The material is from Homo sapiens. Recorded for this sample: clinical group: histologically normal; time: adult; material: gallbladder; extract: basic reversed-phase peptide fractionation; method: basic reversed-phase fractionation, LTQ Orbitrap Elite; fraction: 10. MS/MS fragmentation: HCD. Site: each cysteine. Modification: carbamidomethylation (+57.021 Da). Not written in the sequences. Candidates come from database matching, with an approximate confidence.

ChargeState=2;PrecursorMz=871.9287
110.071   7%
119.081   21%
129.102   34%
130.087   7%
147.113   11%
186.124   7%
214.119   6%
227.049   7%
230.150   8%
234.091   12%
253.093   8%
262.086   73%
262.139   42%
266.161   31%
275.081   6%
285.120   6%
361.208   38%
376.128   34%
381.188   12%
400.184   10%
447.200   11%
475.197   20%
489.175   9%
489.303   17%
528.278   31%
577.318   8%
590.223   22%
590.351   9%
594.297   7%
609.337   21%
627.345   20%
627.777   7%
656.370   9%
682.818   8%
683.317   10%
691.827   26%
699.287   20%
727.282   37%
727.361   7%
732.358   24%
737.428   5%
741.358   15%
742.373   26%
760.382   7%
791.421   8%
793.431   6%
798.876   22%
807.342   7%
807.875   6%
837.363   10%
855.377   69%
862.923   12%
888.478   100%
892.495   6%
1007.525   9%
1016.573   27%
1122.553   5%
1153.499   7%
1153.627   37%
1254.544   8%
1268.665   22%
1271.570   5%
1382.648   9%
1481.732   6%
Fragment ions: 147.11 = y1+; 262.14 = y2+; 361.21 = y3+; 489.30 = y4+; 590.35 = y5+; 791.42 = y7+; 888.48 = y8+; 1016.57 = y9+; 1153.63 = y10+; 577.32 = y10++; 1268.67 = y11+; 262.09 = b2+; 376.13 = b3+; 475.20 = b4+; 590.22 = b5+; 727.28 = b6+; 855.38 = b7+; 1153.50 = b10+; 1254.54 = b11+; 627.78 = b11++; 1382.65 = b12+; 691.83 = b12++; 741.36 = b13++; 798.88 = b14++; 129.10 = y1-H2O+; 130.09 = y1-NH3+; 837.36 = b7-H2O+; 682.82 = b12-H2O++; 683.32 = b12-NH3++; 732.36 = b13-H2O++; 234.09 = a2+; 447.20 = a4+; 699.29 = a6+; 862.92 = precursor-H2O++; 186.12 = int. NV-CO; 214.12 = int. NV; 230.15 = int. TK; 253.09 = int. N[Deamidated]H; 266.16 = int. HK; 275.08 = int. CN; 381.19 = int. N[Deamidated]HK; 400.18 = int. PSNT; 489.18 = int. CNVN[Deamidated]; 528.28 = int. PSNTK; 627.35 = int. PSNTKV; 110.07 = Imm-H
Possible peptides:
1) TCNVN[Deamidated]HKPSNTKVDK, probability 99%
Formula: C71H119N23O26S; Observed mass: 1741.843 Da; Residues whose order the peaks leave open: T1-C2, S9-N10